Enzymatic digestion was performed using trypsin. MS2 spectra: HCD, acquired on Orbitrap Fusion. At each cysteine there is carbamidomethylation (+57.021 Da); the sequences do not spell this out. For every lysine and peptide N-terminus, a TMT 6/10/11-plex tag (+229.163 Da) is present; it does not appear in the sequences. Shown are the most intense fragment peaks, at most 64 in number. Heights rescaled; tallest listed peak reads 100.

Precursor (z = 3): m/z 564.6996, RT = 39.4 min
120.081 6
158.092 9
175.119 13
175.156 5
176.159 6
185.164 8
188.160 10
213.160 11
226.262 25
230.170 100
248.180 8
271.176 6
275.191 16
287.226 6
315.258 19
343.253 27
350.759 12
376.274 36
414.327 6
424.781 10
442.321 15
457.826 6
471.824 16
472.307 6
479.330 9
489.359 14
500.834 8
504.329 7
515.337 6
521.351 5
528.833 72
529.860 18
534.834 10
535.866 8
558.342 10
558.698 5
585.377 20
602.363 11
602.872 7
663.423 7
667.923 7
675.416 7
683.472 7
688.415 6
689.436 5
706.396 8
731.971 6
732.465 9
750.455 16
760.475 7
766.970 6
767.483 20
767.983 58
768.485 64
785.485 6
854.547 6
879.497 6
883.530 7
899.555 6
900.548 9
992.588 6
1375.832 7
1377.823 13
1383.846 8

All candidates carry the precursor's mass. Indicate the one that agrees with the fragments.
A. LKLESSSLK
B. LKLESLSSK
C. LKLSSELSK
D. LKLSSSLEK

LKLESSSLK, labeled A.

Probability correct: 99%
Marked peaks: [(230.170, "cleaved tag"), (315.258, "a1"), (343.253, "b1"), (350.759, "b2 2+"), (376.274, "y1"), (471.824, "b4 2+"), (489.359, "y2"), (515.337, "b5 2+"), (558.698, "precursor-H2O 3+"), (602.363, "b7 2+"), (663.423, "y4"), (675.416, "y8 2+"), (750.455, "y5"), (879.497, "y6"), (992.588, "y7")]